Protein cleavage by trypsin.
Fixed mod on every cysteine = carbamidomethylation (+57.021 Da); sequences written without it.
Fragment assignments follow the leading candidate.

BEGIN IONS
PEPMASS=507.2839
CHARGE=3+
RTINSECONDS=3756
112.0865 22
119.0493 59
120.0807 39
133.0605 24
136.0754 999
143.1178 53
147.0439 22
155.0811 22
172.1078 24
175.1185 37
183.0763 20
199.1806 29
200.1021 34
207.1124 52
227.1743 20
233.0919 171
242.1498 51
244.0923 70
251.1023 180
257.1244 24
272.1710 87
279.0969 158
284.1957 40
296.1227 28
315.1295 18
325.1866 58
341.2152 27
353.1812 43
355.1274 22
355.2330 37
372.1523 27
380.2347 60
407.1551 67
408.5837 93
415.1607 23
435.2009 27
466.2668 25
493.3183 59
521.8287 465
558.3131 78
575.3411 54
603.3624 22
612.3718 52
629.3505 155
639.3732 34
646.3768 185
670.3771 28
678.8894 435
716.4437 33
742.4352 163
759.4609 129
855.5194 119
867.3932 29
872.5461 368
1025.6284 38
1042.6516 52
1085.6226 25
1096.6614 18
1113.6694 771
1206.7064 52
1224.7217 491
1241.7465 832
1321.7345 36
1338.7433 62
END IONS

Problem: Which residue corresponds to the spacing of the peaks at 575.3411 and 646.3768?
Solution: The spacing comes out at 71.0357. That corresponds to alanine (A), residue mass 71.0371.

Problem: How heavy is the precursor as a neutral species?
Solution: Neutral mass: 1518.830 Da; formula: (m/z − 1.00728) × 3.

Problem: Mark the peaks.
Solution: 175.1185 -> y1+ +R, 272.1710 -> y2+ +P, 575.3411 -> y4+ +FR, 646.3768 -> y5+ +A, 759.4609 -> y6+ +L, 380.2347 -> y6++, 872.5461 -> y7+ +L, 493.3183 -> y8++ +I, 1042.6516 -> y9+ +G, 521.8287 -> y9++, 1241.7465 -> y11+ +QA, 678.8894 -> y12++ +D, 279.0969 -> b2+ +YD, 407.1551 -> b3+ +Q, 558.3131 -> y4-NH3+, 629.3505 -> y5-NH3+, 742.4352 -> y6-NH3+, 855.5194 -> y7-NH3+, 1025.6284 -> y9-NH3+, 1096.6614 -> y10-NH3+, 1224.7217 -> y11-NH3+, 670.3771 -> y12-NH3++, 251.1023 -> a2+, 172.1078 -> int. QA-CO, 199.1806 -> int. IL-CO, 200.1021 -> int. QA, 227.1743 -> int. IL, 242.1498 -> int. AGI, 244.0923 -> int. DQ, 257.1244 -> int. QAG, 284.1957 -> int. GIL, 315.1295 -> int. DQA, 355.2330 -> int. AGIL, 372.1523 -> int. DQAG, 112.0865 -> R-NH3 immonium, 120.0807 -> F immonium, 136.0754 -> Y immonium

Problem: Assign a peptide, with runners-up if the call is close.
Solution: YDQAGILLAFRPR
Assignment confidence: 99%

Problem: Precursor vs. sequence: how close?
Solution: The expected m/z is 507.2842, making the error -0.5 ppm.

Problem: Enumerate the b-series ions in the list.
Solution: b2 and b3.

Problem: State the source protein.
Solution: Uncharacterized protein (SMACR_01072, A0A8S8ZLU2), residues 119 to 131.